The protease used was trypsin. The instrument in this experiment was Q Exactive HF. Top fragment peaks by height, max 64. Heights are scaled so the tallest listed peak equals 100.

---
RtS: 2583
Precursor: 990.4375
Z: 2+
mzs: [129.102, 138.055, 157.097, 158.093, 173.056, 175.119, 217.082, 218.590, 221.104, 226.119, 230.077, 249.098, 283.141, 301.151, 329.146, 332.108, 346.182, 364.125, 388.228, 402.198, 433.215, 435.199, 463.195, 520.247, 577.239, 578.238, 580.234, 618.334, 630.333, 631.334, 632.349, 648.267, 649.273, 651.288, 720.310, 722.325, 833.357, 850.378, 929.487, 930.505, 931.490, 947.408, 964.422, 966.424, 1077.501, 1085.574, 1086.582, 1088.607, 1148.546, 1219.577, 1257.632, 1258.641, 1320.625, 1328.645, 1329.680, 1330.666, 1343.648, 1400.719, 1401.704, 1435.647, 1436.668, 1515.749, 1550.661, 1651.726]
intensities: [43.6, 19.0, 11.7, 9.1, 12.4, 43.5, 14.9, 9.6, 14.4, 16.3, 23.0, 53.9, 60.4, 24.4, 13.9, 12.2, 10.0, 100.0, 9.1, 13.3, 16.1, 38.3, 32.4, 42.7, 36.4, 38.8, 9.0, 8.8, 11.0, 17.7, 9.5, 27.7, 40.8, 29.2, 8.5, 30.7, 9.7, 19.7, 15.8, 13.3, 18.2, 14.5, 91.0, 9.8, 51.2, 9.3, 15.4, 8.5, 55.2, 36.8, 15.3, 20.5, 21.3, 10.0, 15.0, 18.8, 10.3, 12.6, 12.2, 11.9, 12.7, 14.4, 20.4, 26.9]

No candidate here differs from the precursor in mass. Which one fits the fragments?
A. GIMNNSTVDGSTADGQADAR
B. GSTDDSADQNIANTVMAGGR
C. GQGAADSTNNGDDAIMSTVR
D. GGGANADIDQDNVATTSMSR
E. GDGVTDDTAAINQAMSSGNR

The answer is E, GDGVTDDTAAINQAMSSGNR. Count the b and y ions that match: 1 for A, 1 for B, 1 for C, 1 for D and 18 for E.

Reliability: 99%
Ion assignments: y1-NH3 158.093, b2 173.056, y1 175.119, b3 230.077, a4 301.151, b4 329.146, int. TDD 332.108, y3 346.182, y4 433.215, y5 520.247, y6 651.288, y7 722.325, y8-NH3 833.357, y8 850.378, y9-NH3 947.408, y9 964.422, y10 1077.501, y11 1148.546, y12 1219.577, y13 1320.625, y14 1435.647, y15 1550.661, y16 1651.726